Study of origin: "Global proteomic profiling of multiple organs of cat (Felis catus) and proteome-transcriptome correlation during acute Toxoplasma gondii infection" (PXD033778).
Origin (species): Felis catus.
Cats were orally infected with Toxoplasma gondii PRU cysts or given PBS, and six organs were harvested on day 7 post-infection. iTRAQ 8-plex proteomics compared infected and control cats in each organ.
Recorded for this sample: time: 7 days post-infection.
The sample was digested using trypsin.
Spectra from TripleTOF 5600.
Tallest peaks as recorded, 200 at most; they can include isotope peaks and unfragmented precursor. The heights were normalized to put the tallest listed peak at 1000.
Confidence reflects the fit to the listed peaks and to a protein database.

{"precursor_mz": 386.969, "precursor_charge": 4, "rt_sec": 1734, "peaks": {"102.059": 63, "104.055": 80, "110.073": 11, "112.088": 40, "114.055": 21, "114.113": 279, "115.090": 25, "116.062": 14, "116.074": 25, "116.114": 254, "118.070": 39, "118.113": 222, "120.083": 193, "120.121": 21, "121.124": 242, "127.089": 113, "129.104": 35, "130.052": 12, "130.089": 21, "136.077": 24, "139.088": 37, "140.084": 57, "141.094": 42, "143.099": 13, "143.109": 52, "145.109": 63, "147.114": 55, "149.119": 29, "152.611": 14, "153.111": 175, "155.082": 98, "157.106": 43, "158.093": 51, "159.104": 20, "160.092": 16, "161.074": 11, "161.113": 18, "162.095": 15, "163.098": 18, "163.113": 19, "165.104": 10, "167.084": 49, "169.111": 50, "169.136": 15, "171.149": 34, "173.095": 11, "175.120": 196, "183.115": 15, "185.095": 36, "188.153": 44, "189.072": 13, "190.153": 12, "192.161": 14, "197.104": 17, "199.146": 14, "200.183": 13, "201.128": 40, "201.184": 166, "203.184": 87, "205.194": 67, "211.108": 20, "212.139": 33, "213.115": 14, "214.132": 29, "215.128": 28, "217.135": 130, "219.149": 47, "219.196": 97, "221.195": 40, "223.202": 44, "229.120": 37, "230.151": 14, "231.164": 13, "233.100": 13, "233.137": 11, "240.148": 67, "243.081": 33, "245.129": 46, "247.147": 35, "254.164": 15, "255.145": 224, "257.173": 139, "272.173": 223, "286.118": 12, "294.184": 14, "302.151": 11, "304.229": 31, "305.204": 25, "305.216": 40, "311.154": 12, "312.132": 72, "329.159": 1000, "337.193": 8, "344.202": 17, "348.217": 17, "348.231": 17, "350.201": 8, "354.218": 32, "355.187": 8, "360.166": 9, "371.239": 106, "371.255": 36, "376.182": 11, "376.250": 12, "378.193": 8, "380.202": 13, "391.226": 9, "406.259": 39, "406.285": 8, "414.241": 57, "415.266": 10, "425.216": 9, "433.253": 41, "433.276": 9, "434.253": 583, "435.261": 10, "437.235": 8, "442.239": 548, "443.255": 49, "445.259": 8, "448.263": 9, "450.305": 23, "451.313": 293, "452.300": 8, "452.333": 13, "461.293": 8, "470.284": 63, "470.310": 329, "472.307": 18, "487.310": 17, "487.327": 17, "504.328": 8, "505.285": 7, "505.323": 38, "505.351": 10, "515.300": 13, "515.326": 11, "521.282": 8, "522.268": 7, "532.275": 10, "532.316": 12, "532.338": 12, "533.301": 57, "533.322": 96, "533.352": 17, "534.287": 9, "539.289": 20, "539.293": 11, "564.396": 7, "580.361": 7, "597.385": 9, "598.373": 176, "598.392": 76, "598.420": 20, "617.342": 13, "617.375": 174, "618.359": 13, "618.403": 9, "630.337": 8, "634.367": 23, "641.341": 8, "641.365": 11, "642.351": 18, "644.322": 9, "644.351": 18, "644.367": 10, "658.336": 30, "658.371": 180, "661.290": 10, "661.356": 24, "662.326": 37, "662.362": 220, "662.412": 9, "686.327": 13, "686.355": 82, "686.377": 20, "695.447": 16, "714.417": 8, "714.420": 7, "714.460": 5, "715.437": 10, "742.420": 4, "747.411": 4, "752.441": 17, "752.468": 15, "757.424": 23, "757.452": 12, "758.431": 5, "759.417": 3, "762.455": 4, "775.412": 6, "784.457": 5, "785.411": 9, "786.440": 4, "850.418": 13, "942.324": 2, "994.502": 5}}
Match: (+304.21)-EVEMGPFK(+304.21) (confident)
Mods: an iTRAQ 8-plex tag on the N-terminus and an iTRAQ 8-plex tag on K8 | Elemental formula: C56[13C]14H113N15[15N]2O19S | Matched intensity: 22% | Bond coverage: 7 of 7 | Neutral mass: 1543.847 Da
Assignments:
| m/z | ion |
|---|---|
| 451.313 | y1+ |
| 598.392 | y2+ |
| 695.447 | y3+ |
| 348.217 | y3++ |
| 752.468 | y4+ |
| 434.253 | b1+ |
| 533.322 | b2+ |
| 662.362 | b3+ |
| 850.418 | b5+ |
| 644.351 | b3-H2O+ |
| 406.259 | a1+ |
| 505.323 | a2+ |
| 634.367 | a3+ |
| 104.055 | imm. M |
| 114.113 | reporter ion |
| 116.114 | reporter ion |
| 118.113 | reporter ion |
| 120.121 | reporter ion |